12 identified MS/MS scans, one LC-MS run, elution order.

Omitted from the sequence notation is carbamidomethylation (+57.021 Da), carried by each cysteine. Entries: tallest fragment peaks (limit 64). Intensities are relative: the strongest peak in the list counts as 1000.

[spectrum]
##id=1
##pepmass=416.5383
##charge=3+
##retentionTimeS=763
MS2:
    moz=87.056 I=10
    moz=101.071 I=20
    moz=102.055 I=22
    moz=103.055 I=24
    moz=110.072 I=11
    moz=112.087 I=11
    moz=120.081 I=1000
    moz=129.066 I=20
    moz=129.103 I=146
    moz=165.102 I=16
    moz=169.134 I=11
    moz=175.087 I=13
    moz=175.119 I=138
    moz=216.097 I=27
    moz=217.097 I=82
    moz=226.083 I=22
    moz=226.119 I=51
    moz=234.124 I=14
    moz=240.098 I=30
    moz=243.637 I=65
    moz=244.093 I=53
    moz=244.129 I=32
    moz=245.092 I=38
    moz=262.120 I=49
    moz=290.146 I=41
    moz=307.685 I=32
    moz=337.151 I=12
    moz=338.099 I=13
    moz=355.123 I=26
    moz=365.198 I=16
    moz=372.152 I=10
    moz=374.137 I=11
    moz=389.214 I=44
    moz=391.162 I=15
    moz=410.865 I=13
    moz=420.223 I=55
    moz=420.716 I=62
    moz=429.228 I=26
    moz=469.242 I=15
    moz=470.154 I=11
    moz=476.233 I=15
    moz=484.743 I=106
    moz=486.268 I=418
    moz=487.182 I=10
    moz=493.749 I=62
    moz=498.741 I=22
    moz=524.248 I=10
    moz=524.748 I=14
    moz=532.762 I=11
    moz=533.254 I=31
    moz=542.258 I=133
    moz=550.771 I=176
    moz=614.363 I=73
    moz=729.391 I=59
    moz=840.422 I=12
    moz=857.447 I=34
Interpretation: FNEQDKPVDR, 99%
Mass error: -0.9 ppm
Fragment annotation: 87.06 (immonium N); 101.07 (immonium Q); 102.06 (immonium E); 112.09 (immonium R-NH3); 120.08 (immonium F); 175.12 (y1); 216.10 (int(NE-CO)); 226.08 (int(NE-H2O)); 234.12 (a2); 243.64 (y4^2); 244.09 (int(NE)); 244.13 (int(DK)); 245.09 (b2-NH3); 262.12 (b2); 290.15 (y2); 307.69 (y5^2); 365.20 (y6^2); 372.15 (int(NEQ)); 374.14 (b3-NH3); 389.21 (y3); 391.16 (b3); 410.87 (p-NH3^3); 420.22 (y7-H2O^2); 420.72 (y7-NH3^2); 429.23 (y7^2); 469.24 (y4-NH3); 484.74 (y8-H2O^2); 486.27 (y4); 487.18 (int(NEQD)); 493.75 (y8^2); 542.26 (y9-NH3^2); 550.77 (y9^2); 614.36 (y5); 729.39 (y6); 840.42 (y7-NH3); 857.45 (y7)

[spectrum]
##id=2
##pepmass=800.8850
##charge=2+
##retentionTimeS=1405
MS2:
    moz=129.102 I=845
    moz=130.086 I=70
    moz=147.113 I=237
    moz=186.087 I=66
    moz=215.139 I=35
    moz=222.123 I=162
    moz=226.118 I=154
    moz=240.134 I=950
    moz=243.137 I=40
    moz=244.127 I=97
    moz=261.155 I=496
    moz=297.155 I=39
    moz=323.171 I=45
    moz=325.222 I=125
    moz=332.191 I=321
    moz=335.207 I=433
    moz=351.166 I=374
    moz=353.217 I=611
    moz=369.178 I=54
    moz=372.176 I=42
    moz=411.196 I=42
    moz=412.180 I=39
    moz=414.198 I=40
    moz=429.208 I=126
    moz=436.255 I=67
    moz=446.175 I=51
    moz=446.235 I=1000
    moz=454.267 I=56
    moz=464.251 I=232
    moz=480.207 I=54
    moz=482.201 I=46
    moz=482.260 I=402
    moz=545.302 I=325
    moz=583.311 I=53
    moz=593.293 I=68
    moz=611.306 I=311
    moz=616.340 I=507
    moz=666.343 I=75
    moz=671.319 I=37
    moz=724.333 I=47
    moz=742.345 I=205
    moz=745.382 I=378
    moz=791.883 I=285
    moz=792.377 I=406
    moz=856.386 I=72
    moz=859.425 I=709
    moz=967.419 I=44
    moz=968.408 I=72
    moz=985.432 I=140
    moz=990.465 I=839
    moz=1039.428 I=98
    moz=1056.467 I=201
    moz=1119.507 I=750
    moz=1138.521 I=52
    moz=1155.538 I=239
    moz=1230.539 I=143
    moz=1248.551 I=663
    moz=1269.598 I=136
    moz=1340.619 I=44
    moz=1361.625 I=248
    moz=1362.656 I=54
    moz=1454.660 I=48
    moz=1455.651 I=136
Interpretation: [-17.0265]-QKIEEMNEAVNANK, 99%
Mass error: -0.5 ppm
Fragment annotation: 129.10 (y1-H2O); 130.09 (y1-NH3); 147.11 (y1); 186.09 (int(NA)); 222.12 (b2-H2O); 240.13 (b2); 244.13 (y2-NH3); 261.16 (y2); 325.22 (a3); 332.19 (y3); 335.21 (b3-H2O); 353.22 (b3); 372.18 (int(IEE)); 414.20 (int(NEAV)); 429.21 (y4-NH3); 446.24 (y4); 454.27 (a4); 464.25 (b4-H2O); 482.26 (b4); 545.30 (y5); 583.31 (a5); 593.29 (b5-H2O); 611.31 (b5); 616.34 (y6); 724.33 (b6-H2O); 742.35 (b6); 745.38 (y7); 791.88 (p-H2O^2); 792.38 (p-NH3^2); 856.39 (b7); 859.43 (y8); 967.42 (b8-H2O); 968.41 (b8-NH3); 985.43 (b8); 990.47 (y9); 1056.47 (b9); 1119.51 (y10); 1155.54 (b10); 1230.54 (y11-H2O); 1248.55 (y11); 1340.62 (b12); 1361.63 (y12); 1454.66 (b13)

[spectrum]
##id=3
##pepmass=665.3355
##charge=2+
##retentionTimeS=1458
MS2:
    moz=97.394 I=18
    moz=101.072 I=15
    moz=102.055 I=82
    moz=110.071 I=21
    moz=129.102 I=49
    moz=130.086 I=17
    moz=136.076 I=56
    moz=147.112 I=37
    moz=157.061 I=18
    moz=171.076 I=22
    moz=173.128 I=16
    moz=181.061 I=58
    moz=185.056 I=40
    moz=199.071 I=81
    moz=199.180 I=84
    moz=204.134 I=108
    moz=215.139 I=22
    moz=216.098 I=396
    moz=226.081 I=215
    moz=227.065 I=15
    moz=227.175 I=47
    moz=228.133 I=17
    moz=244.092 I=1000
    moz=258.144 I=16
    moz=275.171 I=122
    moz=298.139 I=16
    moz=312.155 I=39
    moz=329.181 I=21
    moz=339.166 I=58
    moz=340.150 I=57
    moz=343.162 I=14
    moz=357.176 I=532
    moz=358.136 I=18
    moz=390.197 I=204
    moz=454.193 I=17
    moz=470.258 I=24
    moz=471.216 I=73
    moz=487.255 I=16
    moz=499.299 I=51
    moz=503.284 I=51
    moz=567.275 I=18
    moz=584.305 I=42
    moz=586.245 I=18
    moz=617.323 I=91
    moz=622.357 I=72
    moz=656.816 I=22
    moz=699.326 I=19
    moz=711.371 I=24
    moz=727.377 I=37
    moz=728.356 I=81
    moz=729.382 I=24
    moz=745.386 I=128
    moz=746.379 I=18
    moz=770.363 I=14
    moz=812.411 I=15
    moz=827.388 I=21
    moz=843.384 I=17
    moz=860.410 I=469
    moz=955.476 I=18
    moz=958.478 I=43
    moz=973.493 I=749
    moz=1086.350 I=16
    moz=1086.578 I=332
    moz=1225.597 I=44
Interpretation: NEILDQNIDAGK, 99%
Mass error: -0.6 ppm
Fragment annotation: 101.07 (immonium Q); 102.06 (immonium E); 129.10 (y1-H2O); 130.09 (y1-NH3); 147.11 (y1); 199.18 (int(IL-CO)); 204.13 (y2); 216.10 (a2); 226.08 (b2-H2O); 227.07 (b2-NH3); 227.18 (int(IL)); 228.13 (int(NI)); 244.09 (b2); 258.14 (y3-NH3); 275.17 (y3); 329.18 (a3); 339.17 (b3-H2O); 340.15 (b3-NH3); 343.16 (int(NID)); 357.18 (b3); 358.14 (int(DQN)); 390.20 (y4); 470.26 (b4); 471.22 (int(LDQN)); 487.26 (y9^2); 503.28 (y5); 567.28 (b5-H2O); 617.32 (y6); 656.82 (p-NH3^2); 727.38 (y7-H2O); 728.36 (y7-NH3); 745.39 (y7); 827.39 (b7); 843.38 (y8-NH3); 860.41 (y8); 955.48 (y9-H2O); 973.49 (y9); 1086.58 (y10)

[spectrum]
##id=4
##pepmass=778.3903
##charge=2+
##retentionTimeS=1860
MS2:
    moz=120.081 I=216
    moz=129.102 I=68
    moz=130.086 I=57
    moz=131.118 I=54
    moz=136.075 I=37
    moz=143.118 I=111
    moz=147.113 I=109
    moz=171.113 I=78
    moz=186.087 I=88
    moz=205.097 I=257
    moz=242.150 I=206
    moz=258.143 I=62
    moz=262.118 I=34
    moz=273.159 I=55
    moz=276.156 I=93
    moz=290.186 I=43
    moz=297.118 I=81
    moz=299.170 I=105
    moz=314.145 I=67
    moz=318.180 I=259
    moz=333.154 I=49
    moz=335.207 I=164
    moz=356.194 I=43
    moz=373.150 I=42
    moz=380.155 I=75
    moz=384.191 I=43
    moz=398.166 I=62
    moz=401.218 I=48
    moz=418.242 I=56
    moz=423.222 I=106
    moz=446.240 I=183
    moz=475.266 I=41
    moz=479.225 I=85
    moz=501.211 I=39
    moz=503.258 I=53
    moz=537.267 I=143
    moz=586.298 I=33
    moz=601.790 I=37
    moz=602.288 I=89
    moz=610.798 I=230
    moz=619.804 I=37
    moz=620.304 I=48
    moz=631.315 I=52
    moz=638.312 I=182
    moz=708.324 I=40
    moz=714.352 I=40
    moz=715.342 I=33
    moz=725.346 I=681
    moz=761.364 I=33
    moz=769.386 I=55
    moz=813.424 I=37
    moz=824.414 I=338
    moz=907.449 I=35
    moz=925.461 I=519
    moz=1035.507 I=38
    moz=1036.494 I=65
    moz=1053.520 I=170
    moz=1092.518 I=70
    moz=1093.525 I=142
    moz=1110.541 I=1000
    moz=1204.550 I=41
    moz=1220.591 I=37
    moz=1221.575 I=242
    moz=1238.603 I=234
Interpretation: FGIQGQTVSTNFEK, 99%
Mass error: -1.1 ppm
Fragment annotation: 120.08 (immonium F); 129.10 (y1-H2O); 130.09 (y1-NH3); 143.12 (int(GI-CO)); 147.11 (y1); 171.11 (int(GI)); 186.09 (int(QG)); 205.10 (b2); 242.15 (int(IQ)); 258.14 (y2-H2O); 262.12 (int(NF)); 276.16 (y2); 290.19 (a3); 299.17 (int(GIQ)); 314.15 (int(QGQ)); 318.18 (b3); 356.19 (int(GIQG)); 418.24 (a4); 423.22 (y3); 446.24 (b4); 475.27 (a5); 503.26 (b5); 537.27 (y4); 610.80 (y11-H2O^2); 619.80 (y11^2); 620.30 (y5-H2O); 631.32 (b6); 638.31 (y5); 708.32 (y6-NH3); 714.35 (b7-H2O); 715.34 (b7-NH3); 725.35 (y6); 769.39 (p-H2O^2); 813.42 (b8-H2O); 824.41 (y7); 907.45 (y8-H2O); 925.46 (y8); 1035.51 (y9-H2O); 1036.49 (y9-NH3); 1053.52 (y9); 1110.54 (y10); 1220.59 (y11-H2O); 1221.58 (y11-NH3); 1238.60 (y11)

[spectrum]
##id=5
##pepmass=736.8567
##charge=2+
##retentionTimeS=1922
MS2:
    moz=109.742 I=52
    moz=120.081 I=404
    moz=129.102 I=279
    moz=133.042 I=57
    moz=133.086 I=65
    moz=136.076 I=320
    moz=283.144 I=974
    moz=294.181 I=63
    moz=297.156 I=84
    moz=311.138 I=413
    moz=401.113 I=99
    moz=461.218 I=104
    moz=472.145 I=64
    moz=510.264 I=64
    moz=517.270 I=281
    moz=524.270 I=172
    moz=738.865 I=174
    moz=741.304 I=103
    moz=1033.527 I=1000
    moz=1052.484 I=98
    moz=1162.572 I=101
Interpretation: FYEPAQNVTEFK, 90%
Mass error: +0.3 ppm
Fragment annotation: 120.08 (immonium F); 129.10 (y1-H2O); 136.08 (immonium Y); 283.14 (a2); 294.18 (y2); 297.16 (int(PAQ)); 311.14 (b2); 510.26 (int(PAQNV)); 517.27 (y9^2); 524.27 (y4); 1033.53 (y9); 1162.57 (y10)

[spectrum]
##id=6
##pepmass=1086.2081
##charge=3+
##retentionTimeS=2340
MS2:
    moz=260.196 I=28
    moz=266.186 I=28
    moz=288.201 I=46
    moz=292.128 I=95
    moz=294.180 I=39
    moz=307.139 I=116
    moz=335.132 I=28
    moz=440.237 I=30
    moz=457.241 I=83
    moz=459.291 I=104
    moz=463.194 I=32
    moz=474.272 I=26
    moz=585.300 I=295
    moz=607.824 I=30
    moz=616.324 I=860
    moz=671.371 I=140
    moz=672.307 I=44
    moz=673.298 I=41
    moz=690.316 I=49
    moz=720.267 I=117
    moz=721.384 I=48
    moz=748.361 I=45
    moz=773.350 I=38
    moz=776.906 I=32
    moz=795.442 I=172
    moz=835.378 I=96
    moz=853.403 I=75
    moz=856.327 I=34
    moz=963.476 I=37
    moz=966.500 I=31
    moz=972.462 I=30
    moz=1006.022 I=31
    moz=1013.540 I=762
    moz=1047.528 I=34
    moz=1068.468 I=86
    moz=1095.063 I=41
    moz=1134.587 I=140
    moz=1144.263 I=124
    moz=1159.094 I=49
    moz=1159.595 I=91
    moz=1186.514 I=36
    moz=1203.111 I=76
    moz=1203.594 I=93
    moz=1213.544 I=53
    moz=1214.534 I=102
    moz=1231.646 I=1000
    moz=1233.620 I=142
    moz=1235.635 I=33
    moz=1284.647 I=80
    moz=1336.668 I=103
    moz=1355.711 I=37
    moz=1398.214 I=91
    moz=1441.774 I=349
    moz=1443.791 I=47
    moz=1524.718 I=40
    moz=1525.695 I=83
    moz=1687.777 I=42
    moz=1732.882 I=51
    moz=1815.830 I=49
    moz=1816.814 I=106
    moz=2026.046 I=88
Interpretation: GGGYQGGLYSGAYPPVYQPIPPASHAPDAQIK, 99%
Mass error: +1.1 ppm
Fragment annotation: 260.20 (y2); 292.13 (int(YQ)); 294.18 (int(PPV)); 307.14 (a4); 335.13 (b4); 440.24 (y8^2); 457.24 (int(YPPV)); 459.29 (y4); 463.19 (b5); 585.30 (int(PPVYQ)); 616.32 (y12^2); 671.37 (y6); 672.31 (b8-H2O); 673.30 (b8-NH3); 690.32 (b8); 721.38 (y14^2); 776.91 (y15-NH3^2); 835.38 (b9-H2O); 966.50 (y9); 1013.54 (y19^2); 1068.47 (b12); 1095.06 (y20^2); 1134.59 (y11); 1159.09 (y22^2); 1159.60 (y22^2 isotope); 1213.54 (b13-H2O); 1231.65 (y12); 1441.77 (y14); 1524.72 (b16); 1687.78 (b17); 1732.88 (y16); 1815.83 (b18); 2026.05 (y19)

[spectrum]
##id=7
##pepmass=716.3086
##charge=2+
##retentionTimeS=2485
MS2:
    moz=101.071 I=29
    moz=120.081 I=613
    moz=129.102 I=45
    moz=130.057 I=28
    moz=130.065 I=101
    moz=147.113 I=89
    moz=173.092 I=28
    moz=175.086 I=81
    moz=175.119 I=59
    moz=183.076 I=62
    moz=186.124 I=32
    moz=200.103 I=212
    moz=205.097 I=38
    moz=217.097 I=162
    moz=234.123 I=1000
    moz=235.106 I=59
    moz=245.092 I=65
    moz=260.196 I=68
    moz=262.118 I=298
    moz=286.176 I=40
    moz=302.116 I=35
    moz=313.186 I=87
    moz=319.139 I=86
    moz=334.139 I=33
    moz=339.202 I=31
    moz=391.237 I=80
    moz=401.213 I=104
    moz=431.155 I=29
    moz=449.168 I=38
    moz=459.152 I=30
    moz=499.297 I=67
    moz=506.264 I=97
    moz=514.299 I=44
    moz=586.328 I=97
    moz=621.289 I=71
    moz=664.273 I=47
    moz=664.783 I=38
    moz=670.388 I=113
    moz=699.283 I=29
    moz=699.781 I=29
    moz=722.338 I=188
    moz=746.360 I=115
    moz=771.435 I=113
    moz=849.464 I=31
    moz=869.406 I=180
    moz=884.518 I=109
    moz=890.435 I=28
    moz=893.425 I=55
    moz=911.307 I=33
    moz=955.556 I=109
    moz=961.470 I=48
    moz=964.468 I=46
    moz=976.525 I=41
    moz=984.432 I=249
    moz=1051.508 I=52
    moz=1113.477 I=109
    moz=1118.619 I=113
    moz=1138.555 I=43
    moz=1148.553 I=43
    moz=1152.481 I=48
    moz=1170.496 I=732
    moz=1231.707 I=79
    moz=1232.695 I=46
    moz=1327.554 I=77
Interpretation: NFGEDFTDDMLK, 99%
Mass error: +0.2 ppm
Fragment annotation: 120.08 (immonium F); 129.10 (y1-H2O); 147.11 (y1); 205.10 (int(FG)); 234.12 (a2); 245.09 (b2-NH3); 260.20 (y2); 262.12 (b2); 302.12 (b3-NH3); 319.14 (b3); 334.14 (int(FGE)); 391.24 (y3); 431.16 (b4-NH3); 449.17 (int(FGED)); 506.26 (y4); 621.29 (y5); 722.34 (y6); 869.41 (y7); 984.43 (y8); 1113.48 (y9); 1152.48 (y10-H2O); 1170.50 (y10)
Probable second peptide in the scan: TENGPLQLGSPSAFCSPINR/3 at m/z 715.68, with 175.12 (y1); 499.30 (y4); 586.33 (y5); 746.36 (y6); 893.43 (y7); 964.47 (y8); 1148.55 (y10)

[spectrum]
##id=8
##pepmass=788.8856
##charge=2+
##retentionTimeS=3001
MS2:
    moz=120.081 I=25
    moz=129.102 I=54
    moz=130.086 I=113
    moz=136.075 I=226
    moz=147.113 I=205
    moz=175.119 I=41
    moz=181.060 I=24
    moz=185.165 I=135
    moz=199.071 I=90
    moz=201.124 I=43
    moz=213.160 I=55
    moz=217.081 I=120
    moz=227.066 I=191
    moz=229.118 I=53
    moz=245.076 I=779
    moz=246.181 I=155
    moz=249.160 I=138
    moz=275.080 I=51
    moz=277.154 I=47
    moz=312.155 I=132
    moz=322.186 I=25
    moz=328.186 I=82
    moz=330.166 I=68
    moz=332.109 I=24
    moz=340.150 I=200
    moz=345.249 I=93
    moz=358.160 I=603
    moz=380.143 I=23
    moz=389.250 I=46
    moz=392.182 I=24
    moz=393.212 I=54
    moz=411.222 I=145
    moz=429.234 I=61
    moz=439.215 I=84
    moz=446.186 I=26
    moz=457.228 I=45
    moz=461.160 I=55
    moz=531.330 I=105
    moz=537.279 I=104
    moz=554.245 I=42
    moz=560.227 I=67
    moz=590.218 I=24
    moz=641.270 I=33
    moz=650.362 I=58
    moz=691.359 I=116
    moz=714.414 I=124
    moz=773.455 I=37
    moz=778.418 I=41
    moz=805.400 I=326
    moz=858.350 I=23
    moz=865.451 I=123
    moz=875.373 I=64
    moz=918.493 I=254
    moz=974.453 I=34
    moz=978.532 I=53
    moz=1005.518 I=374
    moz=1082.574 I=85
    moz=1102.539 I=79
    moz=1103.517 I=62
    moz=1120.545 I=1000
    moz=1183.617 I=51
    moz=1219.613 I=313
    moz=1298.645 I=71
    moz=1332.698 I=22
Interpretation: EDLVDSLNCWVVK, 99%
Mass error: -2.3 ppm
Fragment annotation: 129.10 (y1-H2O); 130.09 (y1-NH3); 147.11 (y1); 185.17 (int(LV-CO)); 201.12 (int(SL)); 213.16 (int(LV)); 217.08 (a2); 227.07 (b2-H2O); 229.12 (int(DL)); 245.08 (b2); 246.18 (y2); 275.08 (int(NC)); 328.19 (int(DLV)); 330.17 (a3); 340.15 (b3-H2O); 345.25 (y3); 358.16 (b3); 429.23 (a4); 439.22 (b4-H2O); 446.19 (int(CWV)); 457.23 (b4); 461.16 (int(NCW)); 531.33 (y4); 554.25 (b5-H2O); 560.23 (int(NCWV)); 691.36 (y5); 805.40 (y6); 918.49 (y7); 1005.52 (y8); 1102.54 (y9-H2O); 1103.52 (y9-NH3); 1120.55 (y9); 1219.61 (y10); 1332.70 (y11)

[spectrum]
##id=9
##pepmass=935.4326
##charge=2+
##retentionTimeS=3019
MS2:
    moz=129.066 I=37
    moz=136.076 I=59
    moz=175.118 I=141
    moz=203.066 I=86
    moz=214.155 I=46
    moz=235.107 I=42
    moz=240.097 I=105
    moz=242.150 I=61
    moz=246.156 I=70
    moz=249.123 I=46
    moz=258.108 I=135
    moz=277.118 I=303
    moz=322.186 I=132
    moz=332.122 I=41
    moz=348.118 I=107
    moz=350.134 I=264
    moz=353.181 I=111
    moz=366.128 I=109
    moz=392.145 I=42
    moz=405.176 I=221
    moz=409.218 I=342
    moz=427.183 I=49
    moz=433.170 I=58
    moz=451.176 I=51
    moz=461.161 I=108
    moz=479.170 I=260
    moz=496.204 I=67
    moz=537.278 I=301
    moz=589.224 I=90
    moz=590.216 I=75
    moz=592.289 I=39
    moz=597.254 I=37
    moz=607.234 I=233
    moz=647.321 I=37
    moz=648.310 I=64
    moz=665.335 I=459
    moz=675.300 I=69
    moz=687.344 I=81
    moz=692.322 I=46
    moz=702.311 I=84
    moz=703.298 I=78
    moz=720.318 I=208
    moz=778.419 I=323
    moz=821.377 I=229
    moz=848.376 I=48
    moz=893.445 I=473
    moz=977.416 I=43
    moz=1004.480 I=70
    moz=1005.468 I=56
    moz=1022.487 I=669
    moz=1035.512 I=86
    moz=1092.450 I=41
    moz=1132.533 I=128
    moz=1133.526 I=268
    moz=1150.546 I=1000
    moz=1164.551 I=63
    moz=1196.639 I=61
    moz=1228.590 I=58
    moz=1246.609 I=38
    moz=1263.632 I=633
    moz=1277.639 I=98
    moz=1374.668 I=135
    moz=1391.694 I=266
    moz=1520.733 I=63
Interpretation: SDFEQLQEDIQQSFR, 99%
Mass error: -1.8 ppm
Fragment annotation: 175.12 (y1); 203.07 (b2); 214.16 (int(QL-CO)); 235.11 (int(SF)); 240.10 (int(EQ-H2O)); 242.15 (int(QL)); 249.12 (int(FE-CO)); 258.11 (int(EQ)); 277.12 (int(FE)); 322.19 (y2); 332.12 (b3-H2O); 350.13 (b3); 392.15 (int(DFE)); 405.18 (int(FEQ)); 409.22 (y3); 461.16 (b4-H2O); 537.28 (y4); 589.22 (b5-H2O); 607.23 (b5); 647.32 (y5-H2O); 648.31 (y5-NH3); 665.34 (y5); 687.34 (y11-H2O^2); 692.32 (a6); 702.31 (b6-H2O); 703.30 (b6-NH3); 720.32 (b6); 778.42 (y6); 848.38 (b7); 893.45 (y7); 977.42 (b8); 1004.48 (y8-H2O); 1005.47 (y8-NH3); 1022.49 (y8); 1092.45 (b9); 1132.53 (y9-H2O); 1133.53 (y9-NH3); 1150.55 (y9); 1246.61 (y10-NH3); 1263.63 (y10); 1374.67 (y11-NH3); 1391.69 (y11); 1520.73 (y12)

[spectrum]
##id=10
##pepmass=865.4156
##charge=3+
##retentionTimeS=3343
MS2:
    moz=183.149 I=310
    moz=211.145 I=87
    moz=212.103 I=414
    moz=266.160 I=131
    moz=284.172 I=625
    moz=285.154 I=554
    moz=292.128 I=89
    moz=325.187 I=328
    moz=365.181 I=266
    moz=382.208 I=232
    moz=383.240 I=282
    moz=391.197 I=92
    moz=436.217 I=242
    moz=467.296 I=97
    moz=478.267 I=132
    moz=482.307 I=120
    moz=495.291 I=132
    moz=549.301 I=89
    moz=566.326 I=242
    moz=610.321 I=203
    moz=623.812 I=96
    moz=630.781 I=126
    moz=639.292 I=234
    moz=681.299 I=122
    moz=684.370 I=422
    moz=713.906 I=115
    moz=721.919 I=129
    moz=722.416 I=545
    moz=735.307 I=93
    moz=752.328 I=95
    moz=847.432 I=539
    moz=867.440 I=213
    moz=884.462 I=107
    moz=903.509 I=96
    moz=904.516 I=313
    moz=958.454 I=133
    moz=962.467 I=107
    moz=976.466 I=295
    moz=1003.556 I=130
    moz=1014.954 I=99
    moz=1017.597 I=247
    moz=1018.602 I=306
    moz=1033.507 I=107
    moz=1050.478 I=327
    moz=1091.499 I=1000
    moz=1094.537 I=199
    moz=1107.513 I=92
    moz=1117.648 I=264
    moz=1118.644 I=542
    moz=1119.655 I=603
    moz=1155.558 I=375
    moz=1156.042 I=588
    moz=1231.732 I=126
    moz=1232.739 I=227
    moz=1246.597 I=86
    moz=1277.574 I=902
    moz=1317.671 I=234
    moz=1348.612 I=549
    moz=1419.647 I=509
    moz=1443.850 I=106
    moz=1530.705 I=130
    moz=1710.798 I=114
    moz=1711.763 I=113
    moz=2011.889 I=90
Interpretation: LGNPIAGNFYQAAWDEYSDVVHK, 99%
Mass error: +0.5 ppm
Fragment annotation: 183.15 (int(PI-CO)); 211.15 (int(PI)); 212.10 (int(NP)); 266.16 (y2-H2O); 284.17 (y2); 285.15 (b3); 292.13 (int(YQ)); 325.19 (int(NPI)); 365.18 (b4-NH3); 382.21 (b4); 383.24 (y3); 467.30 (a5); 478.27 (b5-NH3); 482.31 (y4); 495.29 (b5); 549.30 (b6-NH3); 566.33 (b6); 630.78 (y10-NH3^2); 639.29 (y10^2); 684.37 (y6); 847.43 (y7); 867.44 (b9-NH3); 884.46 (b9); 958.45 (y8-H2O); 976.47 (y8); 1014.95 (y17^2); 1050.48 (y18^2); 1091.50 (y9); 1155.56 (y20^2); 1246.60 (b12); 1277.57 (y10); 1317.67 (b13); 1348.61 (y11); 1419.65 (y12); 1530.71 (y13-NH3); 1710.80 (y14); 2011.89 (y17-NH3)

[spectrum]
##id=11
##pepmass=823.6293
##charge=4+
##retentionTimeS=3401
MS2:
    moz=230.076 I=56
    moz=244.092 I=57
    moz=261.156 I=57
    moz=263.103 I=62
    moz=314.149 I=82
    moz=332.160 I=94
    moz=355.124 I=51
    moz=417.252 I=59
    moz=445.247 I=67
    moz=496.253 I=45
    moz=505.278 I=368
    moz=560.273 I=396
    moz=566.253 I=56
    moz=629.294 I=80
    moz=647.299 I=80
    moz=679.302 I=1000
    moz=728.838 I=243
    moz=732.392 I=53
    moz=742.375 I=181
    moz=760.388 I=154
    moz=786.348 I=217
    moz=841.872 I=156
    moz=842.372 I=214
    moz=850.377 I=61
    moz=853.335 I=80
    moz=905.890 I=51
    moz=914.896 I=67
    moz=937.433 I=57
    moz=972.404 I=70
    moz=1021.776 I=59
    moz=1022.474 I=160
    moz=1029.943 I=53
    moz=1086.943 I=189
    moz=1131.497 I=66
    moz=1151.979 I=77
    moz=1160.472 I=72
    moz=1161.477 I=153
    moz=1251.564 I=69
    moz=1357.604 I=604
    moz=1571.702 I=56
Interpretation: LVPSFLDSLFDNDEQDVPEGHDSTEPFNK, 90%
Mass error: -0.3 ppm
Fragment annotation: 230.08 (int(DN)); 244.09 (int(QD)); 261.16 (y2); 263.10 (int(FD)); 314.15 (int(PSF-H2O)); 332.16 (int(PSF)); 505.28 (y4); 560.27 (int(PSFLD)); 566.25 (y10^2); 647.30 (int(PSFLDS)); 679.30 (y12^2); 728.84 (y13^2); 786.35 (y14^2); 841.87 (y15-NH3^2); 842.37 (y15-NH3^2 isotope); 850.38 (y15^2); 905.89 (y16-H2O^2); 914.90 (y16^2); 937.43 (y8); 972.40 (y17^2); 1086.94 (y19^2); 1131.50 (y10); 1151.98 (y20-NH3^2); 1160.47 (y20^2); 1357.60 (y12); 1571.70 (y14)

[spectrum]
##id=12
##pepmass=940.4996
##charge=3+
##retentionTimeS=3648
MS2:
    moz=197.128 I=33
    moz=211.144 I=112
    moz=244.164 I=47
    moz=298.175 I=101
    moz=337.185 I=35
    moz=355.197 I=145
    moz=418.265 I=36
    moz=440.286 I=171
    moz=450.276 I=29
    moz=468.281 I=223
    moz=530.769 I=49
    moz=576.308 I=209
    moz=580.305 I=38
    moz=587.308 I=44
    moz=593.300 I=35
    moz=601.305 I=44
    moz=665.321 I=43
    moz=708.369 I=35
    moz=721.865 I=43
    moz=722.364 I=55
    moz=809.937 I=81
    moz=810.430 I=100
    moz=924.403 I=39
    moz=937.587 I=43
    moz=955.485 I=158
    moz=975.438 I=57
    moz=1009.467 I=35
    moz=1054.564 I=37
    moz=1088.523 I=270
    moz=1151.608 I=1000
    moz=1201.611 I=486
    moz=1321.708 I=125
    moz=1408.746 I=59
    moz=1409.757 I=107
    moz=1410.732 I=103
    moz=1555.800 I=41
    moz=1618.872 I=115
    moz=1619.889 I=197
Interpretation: LPDQDKDYLIPLSGLPVSTYWSALK, 90%
Mass error: -0.8 ppm
Fragment annotation: 197.13 (int(PV)); 211.14 (b2); 298.18 (a3); 355.20 (int(PLSG)); 418.27 (y4); 468.28 (int(PLSGL)); 576.31 (y10^2); 601.31 (b10^2); 809.94 (y15^2); 955.49 (y8); 975.44 (b8); 1054.56 (y9); 1088.52 (b9); 1151.61 (y10); 1201.61 (b10); 1321.71 (y12); 1408.75 (y13); 1555.80 (b14); 1618.87 (y15); 1619.89 (y15 isotope)

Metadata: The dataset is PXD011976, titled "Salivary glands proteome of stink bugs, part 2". Biological source: Nezara viridula. Recorded for this sample: material: salivary glands; sex and stage: mature female; extract: soluble protein extract, trypsin digest. Digestion enzyme: trypsin. The instrument was Q Exactive Plus.